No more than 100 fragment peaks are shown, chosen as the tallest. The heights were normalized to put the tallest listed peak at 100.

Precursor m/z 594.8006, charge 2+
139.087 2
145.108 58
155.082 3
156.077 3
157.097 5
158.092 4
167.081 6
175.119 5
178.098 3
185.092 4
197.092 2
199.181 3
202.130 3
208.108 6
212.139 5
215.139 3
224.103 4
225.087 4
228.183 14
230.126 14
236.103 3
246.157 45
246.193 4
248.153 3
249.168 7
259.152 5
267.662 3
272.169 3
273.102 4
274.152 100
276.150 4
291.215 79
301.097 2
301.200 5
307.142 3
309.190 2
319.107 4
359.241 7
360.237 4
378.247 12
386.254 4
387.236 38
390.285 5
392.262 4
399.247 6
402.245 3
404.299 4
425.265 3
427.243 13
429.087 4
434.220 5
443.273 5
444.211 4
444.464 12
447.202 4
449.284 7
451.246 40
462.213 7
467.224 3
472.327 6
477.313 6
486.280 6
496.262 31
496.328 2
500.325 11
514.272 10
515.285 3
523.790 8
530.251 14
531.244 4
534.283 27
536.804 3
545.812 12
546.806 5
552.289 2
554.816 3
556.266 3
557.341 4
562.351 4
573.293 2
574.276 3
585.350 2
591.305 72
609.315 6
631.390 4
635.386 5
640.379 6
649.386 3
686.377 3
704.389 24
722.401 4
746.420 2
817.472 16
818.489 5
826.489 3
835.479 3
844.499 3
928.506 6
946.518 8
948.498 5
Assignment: (itraq4)-EILGT(ph)C(cam)K(itraq4)
ID confidence: 65%
Could also be: (itraq4)-ELIGT(ph)C(cam)K(itraq4) 35%
I/L variants: identical fragment masses.
Neutral mass: 1187.587 Da
Fragment assignments, assuming the first:
291.215  y(1)+
451.246  y(2)+
274.152  b(1)+
387.236  b(2)+
500.325  b(3)+
557.341  b(4)+
434.220  y(2)-NH3+
534.283  y(3)-H3PO4+
591.305  y(4)-H3PO4+
704.389  y(5)-H3PO4+
817.472  y(6)-H3PO4+
640.379  b(5)-H3PO4+
246.157  a(1)+
359.241  a(2)+
472.327  a(3)+
545.812  prec-H3PO4++
145.108  intact tag

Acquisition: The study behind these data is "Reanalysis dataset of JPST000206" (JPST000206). Sampled organism(s): Homo sapiens. Quantitative phosphoproteomics comparing a metastatic clone of the colorectal cancer cell line HCT116 with its non-metastatic parent clone. Sample conditions: strain: HCT116; material: cells; extract: IMAC phosphopeptide enrichment; itraq mix: metastatic clone (116, 117) and non-metastatic parent clone (114, 115). Peptides were generated by digestion with trypsin. Spectrometer: LTQ Orbitrap Velos.